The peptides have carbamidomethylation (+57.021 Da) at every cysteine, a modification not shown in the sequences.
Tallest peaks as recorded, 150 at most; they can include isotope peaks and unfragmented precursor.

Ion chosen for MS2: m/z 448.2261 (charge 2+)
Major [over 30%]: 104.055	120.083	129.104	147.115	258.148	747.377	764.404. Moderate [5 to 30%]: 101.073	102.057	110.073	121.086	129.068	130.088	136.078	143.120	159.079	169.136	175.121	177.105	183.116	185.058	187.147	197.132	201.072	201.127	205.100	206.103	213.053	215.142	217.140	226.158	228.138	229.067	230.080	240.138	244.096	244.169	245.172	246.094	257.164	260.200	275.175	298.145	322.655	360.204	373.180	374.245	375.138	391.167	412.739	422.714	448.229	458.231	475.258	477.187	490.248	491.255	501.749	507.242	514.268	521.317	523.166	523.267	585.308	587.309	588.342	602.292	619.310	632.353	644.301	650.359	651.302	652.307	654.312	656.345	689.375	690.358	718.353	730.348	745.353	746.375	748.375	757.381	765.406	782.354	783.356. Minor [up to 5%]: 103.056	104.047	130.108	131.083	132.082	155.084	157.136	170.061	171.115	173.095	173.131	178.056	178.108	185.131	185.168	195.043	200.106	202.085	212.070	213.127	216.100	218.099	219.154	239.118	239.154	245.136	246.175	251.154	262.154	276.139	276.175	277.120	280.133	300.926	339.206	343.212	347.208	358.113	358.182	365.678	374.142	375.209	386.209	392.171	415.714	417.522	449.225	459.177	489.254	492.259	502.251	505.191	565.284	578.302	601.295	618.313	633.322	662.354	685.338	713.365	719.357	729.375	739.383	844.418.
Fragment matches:
120.083	imm. F
104.055	imm. M
129.104	y1-H2O
764.404	y6
747.377	y6-NH3
147.115	y1
258.148	y2-NH3
448.229	p²⁺
275.175	y2
121.086	imm. F 13C
374.245	y3
130.088	y1-NH3
650.359	y5
391.167	internal-NEF
521.317	y4
257.164	y2-H2O
246.094	b2
101.073	imm. Q
765.406	y6 13C
748.375	y6-NH3 13C
229.067	b2-NH3
632.353	y5-H2O
375.138	b3
102.057	imm. E
358.113	b3-NH3
218.099	a2
375.209	internal-FVQ
392.171	internal-NEF 13C
130.108	y1-H2O 13C
Top hit: MNEFVQK
ID confidence: 99%
PTMs: none
Calculated monoisotopic mass: 894.4269 Da
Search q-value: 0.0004
Protein match: YlaN family protein (RAK27_16795, A0AAW9JXJ4)
Position in protein: 1-7
Protein's organism: Carnobacterium maltaromaticum
Measured neutral mass: 894.438 Da
Residues the ladder does not order: none
Looks chimeric with: DNISAVTHCATR (3+), giving y1 175.121, b2 230.080, y3 347.208, y4 507.242, y5 644.301, y6 745.353, y7 844.418

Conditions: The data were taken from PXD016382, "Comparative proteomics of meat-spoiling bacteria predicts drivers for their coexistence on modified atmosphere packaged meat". Sample details: material: bacterial cells; medium: meat simulation medium; time: exponential growth phase. Proteolysis was carried out with trypsin. The fragmentation method was HCD, and the measurements were made on Q Exactive HF-X.